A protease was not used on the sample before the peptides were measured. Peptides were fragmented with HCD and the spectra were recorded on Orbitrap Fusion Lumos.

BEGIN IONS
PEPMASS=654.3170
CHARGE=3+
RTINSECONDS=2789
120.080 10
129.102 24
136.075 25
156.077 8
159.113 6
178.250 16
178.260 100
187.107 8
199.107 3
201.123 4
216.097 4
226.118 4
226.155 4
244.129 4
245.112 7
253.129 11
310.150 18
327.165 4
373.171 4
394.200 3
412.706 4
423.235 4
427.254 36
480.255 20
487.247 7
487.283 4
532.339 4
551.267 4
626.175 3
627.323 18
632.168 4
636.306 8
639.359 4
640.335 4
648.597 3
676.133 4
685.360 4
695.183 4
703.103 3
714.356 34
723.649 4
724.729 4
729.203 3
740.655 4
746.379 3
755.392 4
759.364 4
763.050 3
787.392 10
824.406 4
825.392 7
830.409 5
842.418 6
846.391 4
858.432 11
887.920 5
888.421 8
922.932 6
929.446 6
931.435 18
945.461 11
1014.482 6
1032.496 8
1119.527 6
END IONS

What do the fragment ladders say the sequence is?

In neutral form, the 3+ precursor at m/z 654.3170 has a mass of 1959.929 Da.

y ions: C-terminus first, starting mass water plus a proton (19.018):
y1 156.077: +137.059 = H
y2 253.129: +97.052 = P
y3 310.150: +57.021 = G
y4 423.235: +113.085 = L/I
y5 480.255: +57.020 = G
y6 627.323: +147.068 = F
y7 714.356: +87.033 = S
y8 842.418: +128.062 = Q
y9 929.446: +87.028 = S
Delta (MH+ - last y): 1031.49 = a gap (residues unknown)

b fragments, read from the N-terminus, starting with one proton (1.007):
b2 187.107: +186.100 = tentatively S + V, order unknown
b ion 787.392: +600.285 = a gap (residues unknown)
b ion 858.432: +71.040 = A
b ion 945.461: +87.029 = S
b ion 1032.496: +87.035 = S
b ion 1119.527: +87.031 = S

Putting the steps together: <gap 186.100><gap 600.285>ASSSQSFGLGPH. This is not a full sequence. L stands for leucine or isoleucine, which have the same mass.

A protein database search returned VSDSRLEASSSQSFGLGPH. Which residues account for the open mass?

186.100: VS, 186.100 by calculation
600.285: DSRLE, 600.287 by calculation
Its calculated mass is 1959.929 Da, and the precursor gives 1959.929.

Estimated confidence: confident, 99%
Fragment assignments: 156.077 = y1; 253.129 = y2; 310.150 = y3; 423.235 = y4; 480.255 = y5; 627.323 = y6; 714.356 = y7; 842.418 = y8; 929.446 = y9; 830.409 = y16(2+); 887.920 = y17(2+); 931.435 = y18(2+); 187.107 = b2; 787.392 = b7; 394.200 = b7(2+); 858.432 = b8; 945.461 = b9; 1032.496 = b10; 1119.527 = b11; 824.406 = y8-H2O; 825.392 = y8-NH3; 412.706 = y8-H2O(2+); 922.932 = y18-NH3(2+); 640.335 = b6-H2O; 1014.482 = b10-H2O; 551.267 = b11-H2O(2+); 846.391 = b17-NH3(2+); 159.113 = a2; 216.097 = internal-SQ; 120.080 = imm F; 888.421 = y17(2+) iso1